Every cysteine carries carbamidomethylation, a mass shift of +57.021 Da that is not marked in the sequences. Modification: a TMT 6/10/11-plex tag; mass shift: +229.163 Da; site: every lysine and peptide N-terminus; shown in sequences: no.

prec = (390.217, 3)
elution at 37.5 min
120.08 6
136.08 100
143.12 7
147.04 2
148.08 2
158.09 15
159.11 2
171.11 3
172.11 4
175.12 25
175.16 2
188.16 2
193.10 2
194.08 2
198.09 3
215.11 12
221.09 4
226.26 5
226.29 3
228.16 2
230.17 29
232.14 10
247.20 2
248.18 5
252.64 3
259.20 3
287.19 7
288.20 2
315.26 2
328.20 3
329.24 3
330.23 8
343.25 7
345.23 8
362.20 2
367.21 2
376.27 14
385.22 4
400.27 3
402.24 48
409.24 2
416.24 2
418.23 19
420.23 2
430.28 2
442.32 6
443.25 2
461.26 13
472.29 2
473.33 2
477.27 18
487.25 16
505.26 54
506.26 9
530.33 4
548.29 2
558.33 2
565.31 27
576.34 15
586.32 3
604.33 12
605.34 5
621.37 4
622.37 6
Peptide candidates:
1. GMSVYGLGR | 99%
Theoretical neutral mass: 1167.6273 Da | Explained intensity: 75% | From protein: Calponin-3 (CNN3, Q15417) | Position in protein: 257-265 | Species: Homo sapiens | Residues whose order the peaks leave open: none
Labelled peaks: 136.08 (immonium Y), 505.26 (b3), 402.24 (y4), 230.17 (intact tag), 565.31 (y5), 175.12 (y1), 418.23 (b2), 477.27 (a3), 487.25 (b3-H2O), 576.34 (a4), 158.09 (y1-NH3), 604.33 (b4), 215.11 (y2-NH3), 232.14 (y2), 345.23 (y3), 143.12 (int GL-CO), 287.19 (b1), 385.22 (y4-NH3), 221.09 (int YG), 171.11 (int GL), 259.20 (a1), 328.20 (y3-NH3), 586.32 (b4-H2O), 193.10 (int YG-CO), 548.29 (y5-NH3)

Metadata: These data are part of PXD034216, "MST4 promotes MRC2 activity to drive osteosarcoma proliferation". Organism: Homo sapiens. Sample conditions: strain: SaOS-2; material: osteosarcoma cells; tmt mix: MST4 overexpression and empty vector control, three replicates each. Peptides were produced with trypsin as the protease. Setup: Orbitrap Fusion, HCD.